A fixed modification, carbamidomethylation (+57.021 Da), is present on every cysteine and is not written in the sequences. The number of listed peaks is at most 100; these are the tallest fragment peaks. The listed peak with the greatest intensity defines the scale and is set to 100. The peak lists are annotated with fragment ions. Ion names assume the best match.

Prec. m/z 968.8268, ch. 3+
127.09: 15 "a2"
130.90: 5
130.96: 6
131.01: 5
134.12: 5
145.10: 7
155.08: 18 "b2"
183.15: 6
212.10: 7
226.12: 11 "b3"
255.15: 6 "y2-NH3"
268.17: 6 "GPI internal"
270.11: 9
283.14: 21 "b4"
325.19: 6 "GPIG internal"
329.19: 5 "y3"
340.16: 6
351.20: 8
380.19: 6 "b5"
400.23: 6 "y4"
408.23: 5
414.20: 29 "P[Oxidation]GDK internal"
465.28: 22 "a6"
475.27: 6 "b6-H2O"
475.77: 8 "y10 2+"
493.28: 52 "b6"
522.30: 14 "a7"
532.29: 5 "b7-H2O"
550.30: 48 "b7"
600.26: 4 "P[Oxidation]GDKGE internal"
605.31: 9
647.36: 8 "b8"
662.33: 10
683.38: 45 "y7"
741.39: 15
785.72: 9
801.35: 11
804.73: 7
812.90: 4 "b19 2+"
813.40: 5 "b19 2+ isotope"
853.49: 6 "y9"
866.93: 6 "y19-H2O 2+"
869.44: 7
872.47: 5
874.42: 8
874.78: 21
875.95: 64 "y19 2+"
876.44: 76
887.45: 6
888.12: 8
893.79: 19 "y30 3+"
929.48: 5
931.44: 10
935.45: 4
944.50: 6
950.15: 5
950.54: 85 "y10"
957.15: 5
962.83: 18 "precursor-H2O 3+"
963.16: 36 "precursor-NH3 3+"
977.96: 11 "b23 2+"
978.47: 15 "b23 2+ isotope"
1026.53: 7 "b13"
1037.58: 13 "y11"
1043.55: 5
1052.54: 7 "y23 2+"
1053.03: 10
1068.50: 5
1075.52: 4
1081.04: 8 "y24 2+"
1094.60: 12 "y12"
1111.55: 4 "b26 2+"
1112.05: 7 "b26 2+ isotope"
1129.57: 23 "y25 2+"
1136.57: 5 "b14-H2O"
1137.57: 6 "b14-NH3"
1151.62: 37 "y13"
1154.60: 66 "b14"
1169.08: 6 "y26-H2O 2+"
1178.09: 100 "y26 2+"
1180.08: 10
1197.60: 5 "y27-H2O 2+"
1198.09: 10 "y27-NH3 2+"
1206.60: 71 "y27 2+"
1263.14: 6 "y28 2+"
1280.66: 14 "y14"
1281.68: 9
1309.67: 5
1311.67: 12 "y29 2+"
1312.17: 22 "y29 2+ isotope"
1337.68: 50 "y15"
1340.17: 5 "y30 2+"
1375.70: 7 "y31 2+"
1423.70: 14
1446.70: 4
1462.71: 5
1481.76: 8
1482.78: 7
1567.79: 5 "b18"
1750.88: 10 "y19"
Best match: GPAGPIGPPGPAGQP[Oxidation]GDKGEGGSPGLP[Oxidation]GIAGPR
Match confidence: 0.65
Other candidates: other [0.35]
Observed mass: 2903.459 Da

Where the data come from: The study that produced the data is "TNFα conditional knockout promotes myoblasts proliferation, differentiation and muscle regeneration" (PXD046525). The specimen is from Mus musculus. Sample details: material: primary myoblasts; genotype: floxed control (Tnf flox); time: 2 days differentiation; extract: nuclear protein fraction. The proteins were cleaved with trypsin. Instrument and fragmentation method: Orbitrap Exploris 480, HCD.